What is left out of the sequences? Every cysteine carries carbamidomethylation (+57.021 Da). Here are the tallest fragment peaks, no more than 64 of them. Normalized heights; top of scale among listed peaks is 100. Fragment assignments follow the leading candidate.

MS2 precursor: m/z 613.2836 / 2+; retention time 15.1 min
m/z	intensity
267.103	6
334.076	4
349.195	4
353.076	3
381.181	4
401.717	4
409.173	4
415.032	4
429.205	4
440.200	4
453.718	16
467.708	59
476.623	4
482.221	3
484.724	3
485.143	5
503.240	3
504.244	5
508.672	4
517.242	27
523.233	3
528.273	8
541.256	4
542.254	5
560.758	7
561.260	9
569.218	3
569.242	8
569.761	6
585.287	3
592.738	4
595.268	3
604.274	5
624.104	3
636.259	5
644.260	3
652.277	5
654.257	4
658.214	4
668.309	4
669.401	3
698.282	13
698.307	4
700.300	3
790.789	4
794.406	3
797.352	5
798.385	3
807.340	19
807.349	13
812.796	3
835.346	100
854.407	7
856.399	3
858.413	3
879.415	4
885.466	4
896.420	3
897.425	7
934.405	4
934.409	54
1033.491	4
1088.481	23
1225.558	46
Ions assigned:
835.346  b(7)
467.708  b(8)²⁺
934.409  b(8)
517.242  b(9)²⁺
1088.481  y(10)
807.349  a(7)
698.282  b(6)
561.260  b(10)²⁺ iso1
528.273  y(5)
560.758  b(10)²⁺
267.103  b(2)
604.274  parent-H2O²⁺
409.173  b(7)-H2O²⁺
858.413  y(8)
585.287  y(6)
Candidates:
1) HETWSGHVVSS 0.99
Modified residues: none; Chemical formula: C53H76N16O18; Calculated mass: 1224.5523 Da; Explained intensity: 56%; Bond coverage: 9 of 10; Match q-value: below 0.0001; Source protein: Calcium regulated heat stable protein 1 (CARHSP1, A0AAA9TBX6); Species: Bos taurus; Observed mass: 1224.553 Da

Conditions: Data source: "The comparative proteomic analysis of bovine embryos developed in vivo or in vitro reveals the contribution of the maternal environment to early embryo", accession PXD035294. The biological source of the sample is Bos taurus. Conditions of this sample: material: pool of 4 embryos; time: blastocyst. Peptides were generated by digestion with trypsin. Mass spectrometer used: timsTOF.